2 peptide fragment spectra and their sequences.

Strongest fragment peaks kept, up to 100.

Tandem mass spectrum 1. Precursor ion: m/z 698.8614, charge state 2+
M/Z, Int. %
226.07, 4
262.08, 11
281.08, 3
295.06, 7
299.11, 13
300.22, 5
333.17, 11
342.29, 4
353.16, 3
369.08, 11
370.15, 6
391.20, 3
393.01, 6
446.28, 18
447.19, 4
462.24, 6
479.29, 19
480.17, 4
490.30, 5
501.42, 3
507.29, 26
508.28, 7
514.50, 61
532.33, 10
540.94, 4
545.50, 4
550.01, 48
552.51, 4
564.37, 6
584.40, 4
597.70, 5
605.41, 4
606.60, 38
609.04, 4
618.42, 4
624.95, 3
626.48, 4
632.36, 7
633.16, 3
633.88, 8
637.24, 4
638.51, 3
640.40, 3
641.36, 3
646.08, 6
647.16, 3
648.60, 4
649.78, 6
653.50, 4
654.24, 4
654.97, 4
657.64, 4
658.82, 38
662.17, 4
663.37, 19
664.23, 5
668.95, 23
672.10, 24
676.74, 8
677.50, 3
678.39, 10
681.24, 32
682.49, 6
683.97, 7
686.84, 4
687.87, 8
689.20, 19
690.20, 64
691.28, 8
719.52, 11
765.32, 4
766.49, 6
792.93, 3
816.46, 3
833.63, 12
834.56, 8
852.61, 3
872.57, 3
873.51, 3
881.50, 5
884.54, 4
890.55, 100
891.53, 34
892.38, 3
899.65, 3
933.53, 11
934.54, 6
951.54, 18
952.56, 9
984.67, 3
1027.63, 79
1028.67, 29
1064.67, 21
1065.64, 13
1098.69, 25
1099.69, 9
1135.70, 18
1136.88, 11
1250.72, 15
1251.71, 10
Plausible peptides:
* ANIAHGNSSVLADK, 0.99
Peak annotations: 333.17 = y3 | 342.29 = a4 | 446.28 = y4 | 447.19 = y4 M+1 | 479.29 = a5 | 490.30 = b5-17 | 507.29 = b5 | 508.28 = b5 M+1 | 514.50 = y10^2+ | 545.50 = y5 | 550.01 = y11^2+ | 564.37 = b6 | 606.60 = y12^2+ | 663.37 = y13^2+ | 678.39 = b7 | 690.20 = prec-18^2+ | 719.52 = y7 | 833.63 = y8 | 852.61 = b9 | 872.57 = y9-18 | 873.51 = y9-17 | 890.55 = y9 | 891.53 = y9 M+1 | 933.53 = b10-18 | 951.54 = b10 | 952.56 = b10 M+1 | 1027.63 = y10 | 1028.67 = y10 M+1 | 1064.67 = b11 | 1065.64 = b11 M+1 | 1098.69 = y11 | 1099.69 = y11 M+1 | 1135.70 = b12 | 1136.88 = b12 M+1 | 1250.72 = b13 | 1251.71 = b13 M+1

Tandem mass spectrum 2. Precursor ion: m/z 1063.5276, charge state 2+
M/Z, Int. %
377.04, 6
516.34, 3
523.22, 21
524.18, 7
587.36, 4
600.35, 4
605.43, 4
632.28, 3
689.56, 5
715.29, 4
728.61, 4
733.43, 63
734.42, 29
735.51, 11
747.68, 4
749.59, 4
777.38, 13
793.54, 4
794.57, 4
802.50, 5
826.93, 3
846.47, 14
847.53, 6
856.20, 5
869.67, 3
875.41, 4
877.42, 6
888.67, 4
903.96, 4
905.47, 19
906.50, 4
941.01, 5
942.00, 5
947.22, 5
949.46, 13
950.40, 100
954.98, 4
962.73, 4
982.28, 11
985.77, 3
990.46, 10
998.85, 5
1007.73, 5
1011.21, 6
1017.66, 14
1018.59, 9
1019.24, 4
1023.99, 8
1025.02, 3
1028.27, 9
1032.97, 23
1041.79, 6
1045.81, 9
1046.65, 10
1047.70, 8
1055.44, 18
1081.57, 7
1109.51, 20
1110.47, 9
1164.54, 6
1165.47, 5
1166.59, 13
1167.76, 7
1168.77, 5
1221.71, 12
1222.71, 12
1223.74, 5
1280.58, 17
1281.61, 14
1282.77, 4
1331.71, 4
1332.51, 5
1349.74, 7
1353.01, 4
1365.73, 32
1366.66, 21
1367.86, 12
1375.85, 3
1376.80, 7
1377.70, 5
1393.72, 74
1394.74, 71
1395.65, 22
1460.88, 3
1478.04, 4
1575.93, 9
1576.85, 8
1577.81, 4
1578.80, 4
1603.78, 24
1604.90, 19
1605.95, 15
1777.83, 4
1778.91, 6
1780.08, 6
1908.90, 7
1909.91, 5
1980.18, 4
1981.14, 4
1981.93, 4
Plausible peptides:
* IDRYTQQGFGNLPIC(pam)MAK, 0.90
Peak annotations: 523.22 = y4 | 524.18 = y4 M+1 | 632.28 = b5-17 | 715.29 = y6-18 | 733.43 = y6 | 734.42 = y6 M+1 | 777.38 = b6 | 846.47 = y7 | 847.53 = y7 M+1 | 877.42 = a7 | 905.47 = b7 | 906.50 = b7 M+1 | 949.46 = y16^2+ | 990.46 = b17^2+ | 1017.66 = y9 | 1018.59 = y9 M+1 | 1081.57 = a9 | 1109.51 = b9 | 1110.47 = b9 M+1 | 1164.54 = y10 | 1165.47 = y10 M+1 | 1166.59 = b10 | 1167.76 = b10 M+1 | 1221.71 = y11 | 1280.58 = b11 | 1281.61 = b11 M+1 | 1331.71 = y12-18 | 1349.74 = y12 | 1365.73 = a12 | 1376.80 = b12-17 | 1377.70 = b12-17 M+1 | 1393.72 = b12 | 1394.74 = b12 M+1 | 1603.78 = b14 | 1604.90 = b14 M+1 | 1777.83 = b15 | 1908.90 = b16 | 1909.91 = b16 M+1

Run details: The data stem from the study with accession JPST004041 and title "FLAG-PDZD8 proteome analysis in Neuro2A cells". Sample organism: Mus musculus. Anti-FLAG immunopurification from whole cell extracts, SDS-PAGE with silver staining, shotgun LC-MS/MS on an LTQ Orbitrap. Digestion protease: trypsin. MS used: LTQ Orbitrap. Fragments were measured at unit resolution, so match them within 0.5 m/z.